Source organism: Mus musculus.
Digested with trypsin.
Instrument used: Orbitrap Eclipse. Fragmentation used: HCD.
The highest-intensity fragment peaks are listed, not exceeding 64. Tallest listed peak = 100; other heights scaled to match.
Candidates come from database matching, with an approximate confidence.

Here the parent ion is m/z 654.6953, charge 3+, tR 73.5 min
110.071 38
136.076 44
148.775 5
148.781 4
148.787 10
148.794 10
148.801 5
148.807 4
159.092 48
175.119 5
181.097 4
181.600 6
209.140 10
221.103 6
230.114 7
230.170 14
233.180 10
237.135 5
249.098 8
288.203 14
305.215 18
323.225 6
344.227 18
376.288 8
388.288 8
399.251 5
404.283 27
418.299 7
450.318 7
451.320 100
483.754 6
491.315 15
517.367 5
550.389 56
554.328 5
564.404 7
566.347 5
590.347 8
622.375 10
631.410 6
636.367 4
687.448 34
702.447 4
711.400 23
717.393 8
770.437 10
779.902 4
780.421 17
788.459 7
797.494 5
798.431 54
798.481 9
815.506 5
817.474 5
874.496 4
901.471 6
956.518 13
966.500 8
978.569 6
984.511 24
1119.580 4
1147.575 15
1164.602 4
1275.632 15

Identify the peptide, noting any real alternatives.
[+304.2071]-VSYGSWYQHVK[+304.2071], 0.99

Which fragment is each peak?
110.071 → H immonium
136.076 → Y immonium
159.092 → W immonium
209.140 → int(HV-CO)
237.135 → int(HV)
305.215 → cleaved tag
344.227 → y(3)++
376.288 → a(1)+
404.283 → b(1)+
451.320 → y(1)+
491.315 → b(2)+
550.389 → y(2)+
636.367 → b(3)-H2O+
687.448 → y(3)+
711.400 → b(4)+
770.437 → a(5)+
779.902 → y(10)++
780.421 → b(5)-H2O+
797.494 → y(4)-H2O+
798.431 → b(5)+
798.481 → y(4)-NH3+
815.506 → y(4)+
956.518 → a(6)+
966.500 → b(6)-H2O+
978.569 → y(5)+
984.511 → b(6)+
1119.580 → a(7)+
1147.575 → b(7)+
1275.632 → b(8)+

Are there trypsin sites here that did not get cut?
No, none.